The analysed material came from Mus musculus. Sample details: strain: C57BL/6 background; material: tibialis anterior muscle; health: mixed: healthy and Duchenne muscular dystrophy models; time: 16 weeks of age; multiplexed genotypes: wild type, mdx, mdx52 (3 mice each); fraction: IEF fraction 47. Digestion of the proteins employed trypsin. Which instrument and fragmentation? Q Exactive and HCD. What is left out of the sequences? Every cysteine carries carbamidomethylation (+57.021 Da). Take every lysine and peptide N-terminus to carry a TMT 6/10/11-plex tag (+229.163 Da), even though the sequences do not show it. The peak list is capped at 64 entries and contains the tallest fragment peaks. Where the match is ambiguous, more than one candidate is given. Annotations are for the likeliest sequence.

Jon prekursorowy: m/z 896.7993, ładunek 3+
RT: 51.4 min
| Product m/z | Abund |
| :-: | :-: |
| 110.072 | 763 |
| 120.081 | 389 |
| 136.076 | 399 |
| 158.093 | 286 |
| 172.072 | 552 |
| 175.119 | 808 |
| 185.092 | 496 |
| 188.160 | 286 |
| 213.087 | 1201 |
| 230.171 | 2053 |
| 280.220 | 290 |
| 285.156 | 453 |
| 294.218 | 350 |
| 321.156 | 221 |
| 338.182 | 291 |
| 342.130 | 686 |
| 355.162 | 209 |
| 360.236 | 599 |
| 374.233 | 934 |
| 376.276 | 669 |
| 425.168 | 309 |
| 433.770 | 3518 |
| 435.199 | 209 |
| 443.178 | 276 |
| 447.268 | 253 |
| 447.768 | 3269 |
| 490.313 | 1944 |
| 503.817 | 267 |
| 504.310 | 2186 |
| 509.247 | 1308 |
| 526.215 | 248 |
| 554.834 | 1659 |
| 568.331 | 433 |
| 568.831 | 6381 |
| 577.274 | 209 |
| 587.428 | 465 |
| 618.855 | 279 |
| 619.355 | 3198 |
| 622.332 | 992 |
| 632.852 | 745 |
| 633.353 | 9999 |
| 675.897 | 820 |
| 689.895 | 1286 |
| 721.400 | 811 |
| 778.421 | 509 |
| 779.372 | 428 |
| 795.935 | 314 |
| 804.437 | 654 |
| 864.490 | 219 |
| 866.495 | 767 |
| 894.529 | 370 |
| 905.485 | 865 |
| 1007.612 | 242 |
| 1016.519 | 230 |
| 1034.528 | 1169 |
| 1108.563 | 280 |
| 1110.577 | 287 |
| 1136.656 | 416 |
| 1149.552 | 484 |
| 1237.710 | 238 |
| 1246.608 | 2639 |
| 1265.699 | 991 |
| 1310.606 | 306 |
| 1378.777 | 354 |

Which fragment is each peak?
* 175.119 = y_1 +R
* 338.182 = y_2 +Y
* 509.247 = y_4 +GN
* 622.332 = y_5 +I
* 721.400 = y_6 +V
* 1310.606 = y_11
* 587.428 = b_1 +K
* 294.218 = b_1++
* 374.233 = b_2++ +C
* 894.529 = b_3 +F
* 447.768 = b_3++
* 1007.612 = b_4 +I
* 504.310 = b_4++
* 1136.656 = b_5 +E
* 568.831 = b_5++
* 1265.699 = b_6 +E
* 633.353 = b_6++
* 1378.777 = b_7 +I
* 689.895 = b_7++
* 795.935 = b_9++ +PD
* 158.093 = y_1-NH3
* 321.156 = y_2-NH3
* 435.199 = y_3-NH3
* 804.437 = y_7-CH4SO
* 905.485 = y_8-CH4SO
* 1034.528 = y_9-CH4SO
* 1149.552 = y_10-CH4SO
* 1246.608 = y_11-CH4SO
* 1110.577 = b_15-NH3++
* 1237.710 = a_6
* 172.072 = GN internal
* 185.092 = PD-CO internal
* 213.087 = PD internal
* 285.156 = IGN internal
* 342.130 = PDE internal
* 443.178 = PDET internal
* 120.081 = imm F
* 136.076 = imm Y
* 230.171 = tag ion

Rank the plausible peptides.
1. KCFIEEIPDETM[Oxidation]VIGNYR, secure

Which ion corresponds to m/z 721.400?
You are looking at y_6 at m/z 721.400, which corresponds to the last 6 residues (VIGNYR), charge 1+.

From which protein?
Transmembrane emp24 domain-containing protein 9 (Tmed9, Q99KF1), residues 48 to 65.